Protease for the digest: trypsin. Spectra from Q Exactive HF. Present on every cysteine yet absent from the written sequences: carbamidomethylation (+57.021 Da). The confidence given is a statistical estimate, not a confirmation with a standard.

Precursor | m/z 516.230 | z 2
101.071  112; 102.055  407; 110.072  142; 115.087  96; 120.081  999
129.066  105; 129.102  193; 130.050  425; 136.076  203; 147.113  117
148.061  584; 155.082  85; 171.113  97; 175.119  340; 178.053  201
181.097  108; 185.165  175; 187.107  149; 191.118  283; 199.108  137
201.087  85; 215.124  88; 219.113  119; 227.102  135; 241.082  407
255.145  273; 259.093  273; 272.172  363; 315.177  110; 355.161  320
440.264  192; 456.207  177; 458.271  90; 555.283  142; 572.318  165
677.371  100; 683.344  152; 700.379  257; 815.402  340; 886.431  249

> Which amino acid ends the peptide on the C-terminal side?
Glutamate, written E.

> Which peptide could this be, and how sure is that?
TPEQVAEEE, probability 99%

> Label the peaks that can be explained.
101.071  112 imm. Q; 102.055  407 imm. E; 110.072  142 ?; 115.087  96 ?; 120.081  999 ?
129.066  105 ?; 129.102  193 ?; 130.050  425 y1-H2O; 136.076  203 ?; 147.113  117 ?
148.061  584 y1; 155.082  85 ?; 171.113  97 a2; 175.119  340 ?; 178.053  201 ?
181.097  108 b2-H2O; 185.165  175 ?; 187.107  149 ?; 191.118  283 ?; 199.108  137 b2
201.087  85 ?; 215.124  88 ?; 219.113  119 ?; 227.102  135 ?; 241.082  407 ?
255.145  273 ?; 259.093  273 y2-H2O; 272.172  363 ?; 315.177  110 ?; 355.161  320 internal PEQ
440.264  192 ?; 456.207  177 b4; 458.271  90 ?; 555.283  142 b5; 572.318  165 ?
677.371  100 ?; 683.344  152 ?; 700.379  257 ?; 815.402  340 ?; 886.431  249 ?

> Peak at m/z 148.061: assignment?
The peak at m/z 148.061 is y1: the last residue (E), charge 1+.